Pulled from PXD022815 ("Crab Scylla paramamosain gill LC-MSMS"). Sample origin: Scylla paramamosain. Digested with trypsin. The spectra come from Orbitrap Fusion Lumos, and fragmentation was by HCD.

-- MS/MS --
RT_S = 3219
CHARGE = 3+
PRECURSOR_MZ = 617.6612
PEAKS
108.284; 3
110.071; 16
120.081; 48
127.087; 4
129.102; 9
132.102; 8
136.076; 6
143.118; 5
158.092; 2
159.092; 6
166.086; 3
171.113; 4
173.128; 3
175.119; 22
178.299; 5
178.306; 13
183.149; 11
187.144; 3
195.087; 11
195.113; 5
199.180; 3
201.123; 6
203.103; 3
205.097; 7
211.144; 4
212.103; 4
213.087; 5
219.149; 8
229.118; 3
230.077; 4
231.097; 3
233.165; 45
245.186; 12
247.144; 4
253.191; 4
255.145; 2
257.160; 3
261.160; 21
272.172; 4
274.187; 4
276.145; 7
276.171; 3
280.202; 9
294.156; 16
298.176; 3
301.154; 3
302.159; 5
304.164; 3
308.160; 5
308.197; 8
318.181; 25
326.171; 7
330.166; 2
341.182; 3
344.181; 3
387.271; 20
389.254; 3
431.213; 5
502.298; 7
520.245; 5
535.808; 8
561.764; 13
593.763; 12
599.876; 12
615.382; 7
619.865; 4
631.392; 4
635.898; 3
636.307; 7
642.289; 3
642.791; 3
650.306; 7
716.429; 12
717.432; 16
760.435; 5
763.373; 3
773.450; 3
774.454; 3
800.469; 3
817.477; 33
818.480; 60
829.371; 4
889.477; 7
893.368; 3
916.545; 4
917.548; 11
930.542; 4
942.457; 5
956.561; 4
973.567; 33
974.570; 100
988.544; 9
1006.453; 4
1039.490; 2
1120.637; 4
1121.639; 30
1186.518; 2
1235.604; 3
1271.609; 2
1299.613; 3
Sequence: HGVPKEDFEM[+15.9949]LPPILL
Match confidence: medium
Observed mass: 1849.962 Da
Peaks accounted for:
120.08 imm F
294.16 b3
110.07 imm H
245.19 y2
593.76 b10 2+
195.09 b2
132.10 y1
276.15 b3-H2O
650.31 b11 2+
520.25 b9 2+
1235.60 b11-CH4SO
1299.61 b11
763.37 b7
1039.49 b9
1186.52 b10
1271.61 a11